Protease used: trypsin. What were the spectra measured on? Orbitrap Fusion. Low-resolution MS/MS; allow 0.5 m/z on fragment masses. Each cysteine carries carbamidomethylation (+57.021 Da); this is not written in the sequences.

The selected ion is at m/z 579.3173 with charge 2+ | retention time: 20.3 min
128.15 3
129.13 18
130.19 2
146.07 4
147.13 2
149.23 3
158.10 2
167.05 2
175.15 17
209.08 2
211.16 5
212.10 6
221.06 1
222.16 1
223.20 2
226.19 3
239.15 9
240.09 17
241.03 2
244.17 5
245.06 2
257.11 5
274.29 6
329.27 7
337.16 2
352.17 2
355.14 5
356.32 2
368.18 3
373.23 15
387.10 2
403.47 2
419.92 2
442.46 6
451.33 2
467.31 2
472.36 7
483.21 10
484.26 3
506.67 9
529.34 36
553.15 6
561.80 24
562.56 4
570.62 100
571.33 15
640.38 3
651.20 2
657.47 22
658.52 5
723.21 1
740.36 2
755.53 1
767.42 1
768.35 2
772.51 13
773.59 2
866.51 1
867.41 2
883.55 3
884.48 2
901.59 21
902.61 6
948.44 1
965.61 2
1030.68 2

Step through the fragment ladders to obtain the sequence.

For the precursor at m/z 579.3173 in charge state 2+, the neutral mass is 1156.620 Da.

y series, read from the C-terminus, beginning at water plus a proton (19.018):
y1 175.15: +156.13 = R
y2 274.29: +99.14 = V
y3 373.23: +98.94 = V
y4 472.36: +99.13 = V
y5 529.34: +56.98 = G
y6 657.47: +128.13 = K/Q
y7 772.51: +115.04 = D
y8 901.59: +129.08 = E
From the end of the y ladder to the whole peptide (MH+): 256.04 = a gap consistent with K/Q + K/Q

Putting the steps together: [gap 256.04]ED(K/Q)GVVVR. This is not a full sequence.

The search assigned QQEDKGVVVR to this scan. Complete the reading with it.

The gap of 256.04 is QQ, calculated 256.117.
Total: 1156.620 Da calculated, 1156.620 Da from the precursor.

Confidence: 0.99
Fragment matches: {"570.62": "precursor-18(2+)", "529.34": "y5", "657.47": "y6", "901.59": "y8", "175.15": "y1", "240.09": "b2-17", "373.23": "y3", "772.51": "y7", "483.21": "b4-18", "239.15": "b2-18", "329.27": "y6(2+)", "472.36": "y4", "902.61": "y8 13C", "274.29": "y2", "257.11": "b2", "658.52": "y6 13C", "640.38": "y6-17", "883.55": "y8-18", "368.18": "b3-18", "768.35": "b7-17", "965.61": "b9-18", "773.59": "y7 13C", "867.41": "b8-17", "767.42": "b7-18", "866.51": "b8-18"}